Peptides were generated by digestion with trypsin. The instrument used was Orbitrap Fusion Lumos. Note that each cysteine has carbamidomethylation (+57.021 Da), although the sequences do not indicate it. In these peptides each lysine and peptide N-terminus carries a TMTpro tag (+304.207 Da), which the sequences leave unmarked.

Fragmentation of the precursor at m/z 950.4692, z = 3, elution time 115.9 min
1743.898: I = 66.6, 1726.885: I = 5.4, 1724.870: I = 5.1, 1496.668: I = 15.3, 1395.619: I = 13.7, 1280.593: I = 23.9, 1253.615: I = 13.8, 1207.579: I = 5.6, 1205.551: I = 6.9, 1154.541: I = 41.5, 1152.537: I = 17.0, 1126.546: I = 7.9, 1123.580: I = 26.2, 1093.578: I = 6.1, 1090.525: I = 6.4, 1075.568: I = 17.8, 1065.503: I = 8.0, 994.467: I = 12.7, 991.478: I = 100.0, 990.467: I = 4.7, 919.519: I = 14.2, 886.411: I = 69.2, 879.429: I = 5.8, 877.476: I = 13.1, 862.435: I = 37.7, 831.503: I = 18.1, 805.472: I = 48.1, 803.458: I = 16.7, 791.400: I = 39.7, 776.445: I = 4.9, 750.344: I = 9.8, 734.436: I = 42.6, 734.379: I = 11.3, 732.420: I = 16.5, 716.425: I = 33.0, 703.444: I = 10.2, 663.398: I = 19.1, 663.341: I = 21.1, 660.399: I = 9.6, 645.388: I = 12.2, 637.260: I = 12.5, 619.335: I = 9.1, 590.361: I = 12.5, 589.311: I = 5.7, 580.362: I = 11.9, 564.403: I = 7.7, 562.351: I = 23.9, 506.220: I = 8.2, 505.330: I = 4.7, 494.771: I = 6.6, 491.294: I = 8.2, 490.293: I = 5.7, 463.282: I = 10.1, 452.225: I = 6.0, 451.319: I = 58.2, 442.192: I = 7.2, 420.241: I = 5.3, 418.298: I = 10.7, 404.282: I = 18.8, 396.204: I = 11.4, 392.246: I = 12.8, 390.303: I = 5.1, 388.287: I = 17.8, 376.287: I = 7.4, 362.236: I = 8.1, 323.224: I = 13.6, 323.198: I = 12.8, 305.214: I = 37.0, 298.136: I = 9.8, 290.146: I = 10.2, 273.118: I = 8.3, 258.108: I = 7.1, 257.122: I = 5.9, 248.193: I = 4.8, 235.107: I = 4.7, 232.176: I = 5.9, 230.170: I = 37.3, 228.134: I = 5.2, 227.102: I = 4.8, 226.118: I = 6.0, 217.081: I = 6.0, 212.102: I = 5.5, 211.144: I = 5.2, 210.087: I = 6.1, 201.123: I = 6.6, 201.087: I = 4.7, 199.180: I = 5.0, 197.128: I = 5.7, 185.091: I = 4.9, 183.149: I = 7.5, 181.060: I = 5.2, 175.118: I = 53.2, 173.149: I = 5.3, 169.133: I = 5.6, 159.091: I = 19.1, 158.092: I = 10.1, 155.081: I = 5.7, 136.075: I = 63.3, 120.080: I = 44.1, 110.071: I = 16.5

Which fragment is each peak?
Imm-F 120.080, y1-17 158.092, y1 175.118, internal AAN 257.122, y2-17 273.118, y2 290.146, tag ion 305.214, b1 362.236, b2 463.282, y4 506.220, b3 562.351, y5 637.260, b4-18 645.388, b4 663.398, b5-18 716.425, b5 734.436, y6 750.344, b6 805.472, b7 919.519, y8 994.467, y9 1065.503, b9-18 1075.568, b9 1093.578, y10 1152.537, y12 1280.593, y13 1395.619, y14 1496.668

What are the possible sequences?
GTVTAANSSFLTDGASAMLIMSEDR (0.99)

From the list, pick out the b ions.
b1, b2, b3, b4, b5, b6, b7 and b9.

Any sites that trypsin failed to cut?
No missed cleavages.

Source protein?
Trifunctional enzyme subunit beta, mitochondrial (Hadhb, Q99JY0), residues 302 to 326.

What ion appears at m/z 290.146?
The ion y2 accounts for m/z 290.146: the last 2 residues (DR), charge 1+.